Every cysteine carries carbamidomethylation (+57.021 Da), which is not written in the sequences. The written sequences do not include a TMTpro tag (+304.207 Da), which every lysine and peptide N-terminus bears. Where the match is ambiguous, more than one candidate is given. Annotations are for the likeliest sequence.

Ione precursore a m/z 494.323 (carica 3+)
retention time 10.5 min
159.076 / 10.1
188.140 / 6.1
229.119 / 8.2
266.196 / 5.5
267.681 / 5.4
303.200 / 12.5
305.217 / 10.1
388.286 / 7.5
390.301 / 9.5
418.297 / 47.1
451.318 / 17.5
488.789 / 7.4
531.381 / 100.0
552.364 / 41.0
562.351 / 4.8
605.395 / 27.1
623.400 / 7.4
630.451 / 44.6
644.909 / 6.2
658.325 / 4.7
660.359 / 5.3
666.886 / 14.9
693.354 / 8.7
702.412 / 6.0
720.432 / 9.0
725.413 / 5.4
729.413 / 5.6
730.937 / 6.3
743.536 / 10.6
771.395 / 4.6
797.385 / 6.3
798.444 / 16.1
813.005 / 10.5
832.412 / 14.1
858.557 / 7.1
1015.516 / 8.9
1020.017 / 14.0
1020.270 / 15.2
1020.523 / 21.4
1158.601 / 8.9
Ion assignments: y1 +K at 451.318, y2 +T at 552.364, y3 +A at 623.400, b1 +L at 418.297, b2 +L at 531.381, b3 +V at 630.451, b4 +L at 743.536, b5 +D at 858.557, y2-H2O²⁺ at 267.681, y3-H2O at 605.395, y3-H2O²⁺ at 303.200, y4-H2O at 720.432, a1 at 390.301, int(LD) at 229.119
Best match: LLVLDATK (0.99)
Formula: C56[13C]14H123N11[15N]4O18 | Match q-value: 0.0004

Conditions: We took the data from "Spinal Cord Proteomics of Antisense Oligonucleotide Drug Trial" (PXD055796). Taxonomy: Homo sapiens. Conditions of this sample: run type: fraction series; material: spinal cord tissue; extract: high-pH reversed-phase peptide fraction; fraction: 28. Proteins were cut into peptides with trypsin. Instrument = Orbitrap Astral; fragmentation = HCD.